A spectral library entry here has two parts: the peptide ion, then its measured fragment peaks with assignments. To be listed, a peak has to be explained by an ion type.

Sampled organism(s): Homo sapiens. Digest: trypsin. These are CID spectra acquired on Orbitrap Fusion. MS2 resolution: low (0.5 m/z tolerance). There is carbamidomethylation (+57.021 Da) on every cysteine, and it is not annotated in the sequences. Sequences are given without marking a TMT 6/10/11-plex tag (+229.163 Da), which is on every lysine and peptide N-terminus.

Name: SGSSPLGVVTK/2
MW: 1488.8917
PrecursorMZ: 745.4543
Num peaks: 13
376.3 284 y1
461.3 162 b3
477.3 400 y2
520.3 175 a4
530.3 99 b4-H2O
548.3 456 b4
576.4 377 y3
715.4 214 y5-NH3
732.4 457 y5
736.5 999 precursor-H2O 2+
758.3 198 b6
942.6 906 y7
1173.6 167 y10
P(correct): 99%

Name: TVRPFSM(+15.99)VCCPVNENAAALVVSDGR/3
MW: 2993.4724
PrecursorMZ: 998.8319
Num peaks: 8
745.5 310 y7
897.4 585 b13 2+
916.7 999 y17 2+
952.9 472 b14-H2O 2+
958.4 534 y10
1231.7 311 b20 2+
1382.0 664 b23 2+
1511.8 406 y15
P(correct): 99%